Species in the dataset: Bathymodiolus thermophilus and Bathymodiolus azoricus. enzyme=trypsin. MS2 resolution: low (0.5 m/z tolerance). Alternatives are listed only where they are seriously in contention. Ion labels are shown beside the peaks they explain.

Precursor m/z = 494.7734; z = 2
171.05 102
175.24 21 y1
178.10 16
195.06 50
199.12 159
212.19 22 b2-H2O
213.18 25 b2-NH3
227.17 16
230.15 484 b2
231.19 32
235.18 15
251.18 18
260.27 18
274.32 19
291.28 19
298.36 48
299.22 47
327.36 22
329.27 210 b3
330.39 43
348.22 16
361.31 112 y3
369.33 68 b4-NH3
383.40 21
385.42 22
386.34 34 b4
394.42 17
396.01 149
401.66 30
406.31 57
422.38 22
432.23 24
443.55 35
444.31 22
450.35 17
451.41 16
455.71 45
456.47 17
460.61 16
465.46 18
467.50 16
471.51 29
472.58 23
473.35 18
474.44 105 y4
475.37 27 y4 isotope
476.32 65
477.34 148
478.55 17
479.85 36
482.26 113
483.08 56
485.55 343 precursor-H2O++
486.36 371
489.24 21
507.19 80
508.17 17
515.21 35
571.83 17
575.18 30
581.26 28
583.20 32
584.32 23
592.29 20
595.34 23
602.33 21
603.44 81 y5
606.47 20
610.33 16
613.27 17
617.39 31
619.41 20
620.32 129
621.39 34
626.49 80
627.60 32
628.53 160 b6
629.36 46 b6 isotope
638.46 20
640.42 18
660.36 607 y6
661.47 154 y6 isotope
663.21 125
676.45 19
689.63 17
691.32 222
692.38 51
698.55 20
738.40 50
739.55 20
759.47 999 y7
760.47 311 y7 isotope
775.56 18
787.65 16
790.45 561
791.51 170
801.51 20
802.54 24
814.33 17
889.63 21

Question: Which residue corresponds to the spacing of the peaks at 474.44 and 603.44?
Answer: A gap of 129.00 fits glutamate (E), residue mass 129.04.

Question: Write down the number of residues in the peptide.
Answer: 9 residues.

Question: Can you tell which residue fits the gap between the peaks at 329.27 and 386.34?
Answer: The two peaks differ by 57.07; this matches glycine (G), residue mass 57.02.

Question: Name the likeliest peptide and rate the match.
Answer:
  TQVGELSVR (prob. 0.99)

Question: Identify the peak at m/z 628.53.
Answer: The peak at m/z 628.53 is assigned to b6, which represents the first 6 residues (TQVGEL), charge 1+.

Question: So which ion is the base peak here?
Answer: The ion y7 gives the peak at m/z 759.47; it corresponds to the last 7 residues (VGELSVR), charge 1+.